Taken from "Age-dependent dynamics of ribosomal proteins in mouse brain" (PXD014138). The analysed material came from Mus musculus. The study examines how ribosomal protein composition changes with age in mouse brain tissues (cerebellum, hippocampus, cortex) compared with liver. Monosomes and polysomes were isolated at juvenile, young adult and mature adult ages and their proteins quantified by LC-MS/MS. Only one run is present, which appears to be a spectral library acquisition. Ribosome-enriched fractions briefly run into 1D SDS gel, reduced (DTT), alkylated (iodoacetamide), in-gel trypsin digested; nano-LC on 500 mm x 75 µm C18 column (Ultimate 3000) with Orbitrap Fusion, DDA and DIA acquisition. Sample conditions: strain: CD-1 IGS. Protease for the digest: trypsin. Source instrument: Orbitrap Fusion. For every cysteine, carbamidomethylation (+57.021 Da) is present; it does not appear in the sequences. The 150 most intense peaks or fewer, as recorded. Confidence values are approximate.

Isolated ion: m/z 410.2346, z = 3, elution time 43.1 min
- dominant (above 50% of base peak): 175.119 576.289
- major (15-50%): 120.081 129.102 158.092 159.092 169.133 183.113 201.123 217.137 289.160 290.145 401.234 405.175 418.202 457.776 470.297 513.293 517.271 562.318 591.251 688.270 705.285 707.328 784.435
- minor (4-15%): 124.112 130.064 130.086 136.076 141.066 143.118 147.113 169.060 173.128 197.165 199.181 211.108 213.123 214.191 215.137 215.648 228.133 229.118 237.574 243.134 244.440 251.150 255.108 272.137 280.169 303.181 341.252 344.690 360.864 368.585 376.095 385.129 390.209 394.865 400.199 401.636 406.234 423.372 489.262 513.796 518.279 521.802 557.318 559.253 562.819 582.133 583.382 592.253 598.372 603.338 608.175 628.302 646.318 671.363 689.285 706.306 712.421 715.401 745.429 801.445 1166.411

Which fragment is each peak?
- 158.092: y1-NH3
- 175.119: y1
- 214.191: a2
- 272.137: y2-NH3
- 289.160: y2
- 341.252: b3
- 400.199: y3-H2O
- 418.202: y3
- 470.297: b4
- 517.271: y4
- 518.279: y4 isotope
- 583.382: b5
- 628.302: y5-H2O
- 646.318: y5
- 712.421: b6

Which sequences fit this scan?
KIVELEVENR 99%

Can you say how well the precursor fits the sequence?
Error -0.3 ppm vs. calculated m/z 410.2347.

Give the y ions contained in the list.
y1, y2, y3, y4 and y5.

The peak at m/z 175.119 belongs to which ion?
What appears at m/z 175.119 is y1, namely the last residue (R), charge 1+.

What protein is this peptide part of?
Microtubule cross-linking factor 1 (Mtcl1, Q3UHU5), residues 576 to 585; it is shared, with other genes numbering 1.